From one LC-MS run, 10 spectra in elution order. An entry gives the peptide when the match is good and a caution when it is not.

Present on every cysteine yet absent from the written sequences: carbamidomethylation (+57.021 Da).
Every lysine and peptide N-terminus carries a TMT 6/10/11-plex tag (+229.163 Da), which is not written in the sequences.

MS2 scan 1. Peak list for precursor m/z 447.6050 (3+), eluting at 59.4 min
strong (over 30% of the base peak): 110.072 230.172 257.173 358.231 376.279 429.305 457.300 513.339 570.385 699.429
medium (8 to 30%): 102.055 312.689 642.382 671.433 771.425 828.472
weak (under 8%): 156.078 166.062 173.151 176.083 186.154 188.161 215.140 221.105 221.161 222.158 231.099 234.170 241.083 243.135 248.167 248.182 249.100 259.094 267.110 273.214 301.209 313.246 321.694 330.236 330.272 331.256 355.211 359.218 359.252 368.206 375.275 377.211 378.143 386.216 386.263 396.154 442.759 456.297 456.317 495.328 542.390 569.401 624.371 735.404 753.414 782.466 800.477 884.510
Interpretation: AGVIEEHK
How sure: almost certain
Monoisotopic mass: 1339.7865 Da
Observed mass: 1339.793 Da
Termini: one end was not made by the enzyme
Fragment assignments: 102.055: imm(E), 110.072: imm(H), 215.140: int. IE-CO, 230.172: tag ion, 231.099: int. EE-CO, 241.083: int. EE-H2O, 243.135: int. IE, 249.100: int. EH-H2O, 257.173: y2^2, 259.094: int. EE, 267.110: int. EH, 273.214: a1, 301.209: b1, 312.689: y3-H2O^2, 321.694: y3^2, 330.236: a2, 358.231: b2, 359.252: y1-NH3, 376.279: y1, 377.211: y4-H2O^2, 378.143: int. EEH-H2O, 386.216: y4^2, 396.154: int. EEH, 429.305: a3, 442.759: y5^2, 457.300: b3, 495.328: y2-H2O, 513.339: y2, 542.390: a4, 570.385: b4, 624.371: y3-H2O, 642.382: y3, 671.433: a5, 699.429: b5, 753.414: y4-H2O, 771.425: y4, 800.477: a6, 828.472: b6, 884.510: y5

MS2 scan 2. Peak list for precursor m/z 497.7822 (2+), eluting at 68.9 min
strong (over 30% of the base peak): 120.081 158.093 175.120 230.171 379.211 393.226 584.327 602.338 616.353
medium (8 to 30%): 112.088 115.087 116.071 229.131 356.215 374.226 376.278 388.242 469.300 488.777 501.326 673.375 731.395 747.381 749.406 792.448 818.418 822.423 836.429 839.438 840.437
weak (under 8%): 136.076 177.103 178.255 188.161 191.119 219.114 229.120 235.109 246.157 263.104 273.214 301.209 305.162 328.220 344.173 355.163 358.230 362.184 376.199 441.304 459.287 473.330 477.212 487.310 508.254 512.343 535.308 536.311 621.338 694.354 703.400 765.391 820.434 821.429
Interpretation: ASIDGFR
How sure: almost certain
Monoisotopic mass: 993.5446 Da
Observed mass: 993.550 Da
Termini: one end was not made by the enzyme
Fragment assignments: 112.088: imm(R-NH3), 120.081: imm(F), 158.093: y1-NH3, 175.120: y1, 229.120: int. ID, 230.171: tag ion, 273.214: a1, 301.209: b1, 305.162: y2-NH3, 362.184: y3-NH3, 379.211: y3, 388.242: b2, 473.330: a3, 477.212: y4-NH3, 488.777: precursor-H2O^2, 501.326: b3, 616.353: b4, 673.375: b5, 694.354: y6

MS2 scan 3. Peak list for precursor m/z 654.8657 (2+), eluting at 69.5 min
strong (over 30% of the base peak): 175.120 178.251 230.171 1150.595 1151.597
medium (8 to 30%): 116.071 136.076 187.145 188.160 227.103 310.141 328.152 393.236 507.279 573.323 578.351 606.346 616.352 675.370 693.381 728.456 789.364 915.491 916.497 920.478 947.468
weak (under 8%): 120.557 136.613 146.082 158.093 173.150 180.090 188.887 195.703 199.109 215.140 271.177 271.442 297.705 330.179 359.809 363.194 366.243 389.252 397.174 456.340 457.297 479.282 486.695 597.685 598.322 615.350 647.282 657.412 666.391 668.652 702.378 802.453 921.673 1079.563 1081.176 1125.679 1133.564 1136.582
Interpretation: YNVSPETIR selected as M+1
How sure: almost certain
Monoisotopic mass: 1306.7084 Da
Observed mass: 1307.717 Da (M+1 peak)
Fragment assignments: 136.076: imm(Y), 158.093: y1-NH3, 175.120: y1, 230.171: tag ion, 271.177: y2-NH3, 310.141: int. PET-H2O, 328.152: int. PET, 389.252: y3, 393.236: b1, 479.282: a2, 507.279: b2, 578.351: a3, 598.322: y5-NH3, 606.346: b3, 615.350: y5, 616.352: y5 isotope, 675.370: b4-H2O, 693.381: b4, 702.378: y6, 915.491: y8, 916.497: y8 isotope

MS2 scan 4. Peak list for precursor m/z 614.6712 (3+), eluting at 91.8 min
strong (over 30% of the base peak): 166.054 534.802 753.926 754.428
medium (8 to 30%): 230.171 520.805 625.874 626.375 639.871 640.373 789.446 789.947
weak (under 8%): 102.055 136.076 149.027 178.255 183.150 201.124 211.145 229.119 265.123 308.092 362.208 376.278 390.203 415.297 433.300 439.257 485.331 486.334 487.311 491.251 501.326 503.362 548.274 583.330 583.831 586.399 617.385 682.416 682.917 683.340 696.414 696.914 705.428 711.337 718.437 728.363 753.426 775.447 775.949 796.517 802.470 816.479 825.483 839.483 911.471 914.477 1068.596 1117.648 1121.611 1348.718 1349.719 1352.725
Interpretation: CTGYKPLIDAVM[Oxidation]
How sure: almost certain
Monoisotopic mass: 1840.9833 Da
Observed mass: 1840.992 Da
Termini: one end was not made by the enzyme
Fragment assignments: 102.055: y1-CH4SO, 136.076: imm(Y), 166.054: y1, 201.124: y2-CH4SO, 230.171: tag ion, 265.123: y2, 362.208: a1, 390.203: b1, 439.257: int. PLID, 491.251: b2, 534.802: b5^2, 548.274: b3, 583.330: b6^2, 583.831: b6^2 isotope, 639.871: b7^2, 640.373: b7^2 isotope, 683.340: a4, 696.414: b8^2, 696.914: b8^2 isotope, 711.337: b4, 753.926: b9^2, 789.446: b10^2, 1068.596: b5

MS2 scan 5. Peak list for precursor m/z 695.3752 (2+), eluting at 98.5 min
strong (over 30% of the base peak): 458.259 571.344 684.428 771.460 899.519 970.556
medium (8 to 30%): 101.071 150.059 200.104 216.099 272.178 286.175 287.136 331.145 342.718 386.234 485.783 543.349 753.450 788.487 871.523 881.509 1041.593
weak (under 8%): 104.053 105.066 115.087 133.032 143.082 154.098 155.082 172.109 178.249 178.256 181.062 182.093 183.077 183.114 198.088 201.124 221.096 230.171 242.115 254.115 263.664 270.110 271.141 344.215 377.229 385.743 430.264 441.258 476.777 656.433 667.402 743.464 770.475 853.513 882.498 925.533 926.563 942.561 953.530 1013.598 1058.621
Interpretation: NNILSQAAQAM
How sure: almost certain
Monoisotopic mass: 1388.7285 Da
Observed mass: 1388.736 Da
Termini: one end was not made by the enzyme
Fragment assignments: 101.071: imm(Q), 104.053: imm(M), 115.087: int. AA-CO, 143.082: int. AA, 150.059: y1, 172.109: int. QA-CO, 183.114: int. LS-H2O, 198.088: int. SQ-H2O, 200.104: int. QA, 201.124: int. LS, 216.099: int. SQ, 221.096: y2, 230.171: tag ion, 271.141: int. QAA, 287.136: int. SQA, 331.145: y3-H2O, 344.215: b1, 430.264: a2, 458.259: b2, 543.349: a3, 571.344: b3, 656.433: a4, 667.402: b4-NH3, 684.428: b4, 743.464: a5, 753.450: b5-H2O, 771.460: b5, 871.523: a6, 881.509: b6-H2O, 882.498: b6-NH3, 899.519: b6, 942.561: a7, 953.530: b7-NH3, 970.556: b7, 1013.598: a8, 1041.593: b8

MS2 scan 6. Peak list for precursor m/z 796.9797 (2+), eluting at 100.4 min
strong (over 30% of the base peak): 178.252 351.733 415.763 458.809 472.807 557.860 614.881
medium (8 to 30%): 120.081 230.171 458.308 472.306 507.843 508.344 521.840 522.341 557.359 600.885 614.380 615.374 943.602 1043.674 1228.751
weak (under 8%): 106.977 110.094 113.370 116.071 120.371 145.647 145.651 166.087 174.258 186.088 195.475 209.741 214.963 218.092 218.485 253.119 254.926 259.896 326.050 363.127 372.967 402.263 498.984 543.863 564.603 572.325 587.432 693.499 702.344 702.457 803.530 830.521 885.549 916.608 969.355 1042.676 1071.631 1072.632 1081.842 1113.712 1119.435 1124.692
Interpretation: KDQLVANLSF
How sure: highly likely
Monoisotopic mass: 1591.9339 Da
Observed mass: 1591.945 Da
Termini: one end was not made by the enzyme
Fragment assignments: 120.081: imm(F), 166.087: y1, 230.171: tag ion, 253.119: y2, 521.840: b5^2, 557.359: b6^2, 587.432: b1, 614.380: b7^2, 702.457: b2, 830.521: b3, 943.602: b4, 1042.676: b5, 1113.712: b6

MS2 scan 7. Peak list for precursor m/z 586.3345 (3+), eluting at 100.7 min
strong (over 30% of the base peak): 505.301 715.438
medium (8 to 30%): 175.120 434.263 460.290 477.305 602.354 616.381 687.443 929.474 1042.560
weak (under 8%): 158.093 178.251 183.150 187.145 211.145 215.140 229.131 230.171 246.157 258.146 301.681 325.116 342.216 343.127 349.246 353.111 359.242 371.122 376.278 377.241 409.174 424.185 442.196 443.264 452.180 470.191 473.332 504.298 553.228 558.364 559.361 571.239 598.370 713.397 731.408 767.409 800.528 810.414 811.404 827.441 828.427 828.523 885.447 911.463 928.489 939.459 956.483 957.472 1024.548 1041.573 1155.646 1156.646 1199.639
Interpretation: FGAPLITN[Ammonia-loss]DGVTIAR
How sure: more likely than not
Observed mass: 1755.982 Da
Fragment assignments: 158.093: y1-NH3, 175.120: y1, 183.150: int. PL-CO, 187.145: int. IT-CO, 211.145: int. PL, 215.140: int. IT, 229.131: y2-NH3, 230.171: tag ion, 246.157: y2, 258.146: int. GVT, 342.216: y3-NH3, 349.246: a1, 359.242: y3, 371.122: int. TN[Ammonia-loss]DG, 377.241: b1, 434.263: b2, 443.264: y4-NH3, 460.290: y4, 477.305: a3, 505.301: b3, 559.361: y5, 598.370: y6-H2O, 602.354: b4, 616.381: y6, 687.443: a5, 713.397: y7-H2O, 715.438: b5, 731.408: y7, 800.528: a6, 810.414: y8-H2O, 811.404: y8-NH3, 828.427: y8, 828.523: b6, 911.463: y9-H2O, 929.474: y9, 1024.548: y10-H2O, 1042.560: y10, 1155.646: y11, 1156.646: y11 isotope

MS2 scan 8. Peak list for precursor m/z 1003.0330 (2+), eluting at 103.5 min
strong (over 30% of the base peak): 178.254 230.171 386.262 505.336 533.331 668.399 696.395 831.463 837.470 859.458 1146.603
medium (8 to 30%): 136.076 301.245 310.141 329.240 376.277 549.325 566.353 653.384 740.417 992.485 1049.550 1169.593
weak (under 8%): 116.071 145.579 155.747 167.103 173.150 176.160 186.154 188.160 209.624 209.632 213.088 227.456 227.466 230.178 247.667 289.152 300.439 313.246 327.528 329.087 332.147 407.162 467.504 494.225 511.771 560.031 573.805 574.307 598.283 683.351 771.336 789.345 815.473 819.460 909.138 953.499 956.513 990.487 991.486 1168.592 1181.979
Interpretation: VGFYYPPDPSSW[Trp->Kynurenin]K
How sure: highly likely
Monoisotopic mass: 2004.0399 Da
Observed mass: 2004.051 Da
Fragment assignments: 136.076: imm(Y), 213.088: int. PD, 230.171: tag ion, 301.245: a1, 310.141: int. PPD, 329.240: b1, 376.277: y1, 386.262: b2, 494.225: int. PPDPS, 505.336: a3, 533.331: b3, 549.325: y2-NH3, 566.353: y2, 573.805: y8^2, 574.307: y8^2 isotope, 653.384: y3, 668.399: a4, 696.395: b4, 740.417: y4, 819.460: y5-H2O, 831.463: a5, 837.470: y5, 859.458: b5, 956.513: b6, 1049.550: y7, 1146.603: y8, 1168.592: b8, 1169.593: b8 isotope

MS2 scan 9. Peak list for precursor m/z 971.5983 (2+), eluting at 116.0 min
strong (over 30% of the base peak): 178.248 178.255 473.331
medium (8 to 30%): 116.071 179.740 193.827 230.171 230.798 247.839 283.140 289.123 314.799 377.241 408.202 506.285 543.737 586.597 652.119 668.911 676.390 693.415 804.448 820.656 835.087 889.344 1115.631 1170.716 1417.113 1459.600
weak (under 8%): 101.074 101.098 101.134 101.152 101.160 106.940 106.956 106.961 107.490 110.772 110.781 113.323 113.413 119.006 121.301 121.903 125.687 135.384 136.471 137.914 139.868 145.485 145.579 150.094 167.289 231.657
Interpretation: FELGQPTLQLLPK
How sure: almost certain
Monoisotopic mass: 1941.1705 Da
Observed mass: 1941.182 Da
Fragment assignments: 230.171: tag ion, 377.241: b1, 473.331: y2, 506.285: b2, 676.390: b4, 804.448: b5, 1115.631: b8

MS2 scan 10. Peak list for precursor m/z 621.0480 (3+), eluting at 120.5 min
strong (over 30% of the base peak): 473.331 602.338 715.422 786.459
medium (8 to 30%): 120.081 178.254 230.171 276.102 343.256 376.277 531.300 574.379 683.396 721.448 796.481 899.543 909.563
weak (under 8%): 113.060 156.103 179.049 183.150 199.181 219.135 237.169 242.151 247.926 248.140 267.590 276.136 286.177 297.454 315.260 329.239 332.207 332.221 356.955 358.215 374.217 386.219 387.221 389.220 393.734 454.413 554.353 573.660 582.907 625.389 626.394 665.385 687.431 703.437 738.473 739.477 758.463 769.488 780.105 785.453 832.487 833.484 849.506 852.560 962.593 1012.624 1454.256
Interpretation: VSDALAILQFTPK
How sure: almost certain
Monoisotopic mass: 1860.1126 Da
Observed mass: 1860.122 Da
Termini: one end was not made by the enzyme
Fragment assignments: 120.081: imm(F), 230.171: tag ion, 237.169: y2^2, 242.151: int. LQ, 248.140: int. QF-CO, 276.136: int. QF, 329.239: b1, 376.277: y1, 389.220: int. LQF, 473.331: y2, 531.300: b3, 574.379: y3, 602.338: b4, 687.431: a5, 703.437: y4-H2O, 715.422: b5, 721.448: y4, 758.463: a6, 786.459: b6, 832.487: y5-NH3, 849.506: y5, 899.543: b7, 962.593: y6, 1012.624: b8

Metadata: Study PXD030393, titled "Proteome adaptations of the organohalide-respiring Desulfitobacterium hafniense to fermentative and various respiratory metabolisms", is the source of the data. The sample originates from Desulfitobacterium hafniense DCB-2. Conditions of this sample: strain: DCB-2; material: cells; extract: OFF-Gel peptide fraction; fraction: 06. Enzyme used for proteolysis: trypsin. For these measurements the instrument was Orbitrap Fusion Lumos and fragmentation was done by HCD.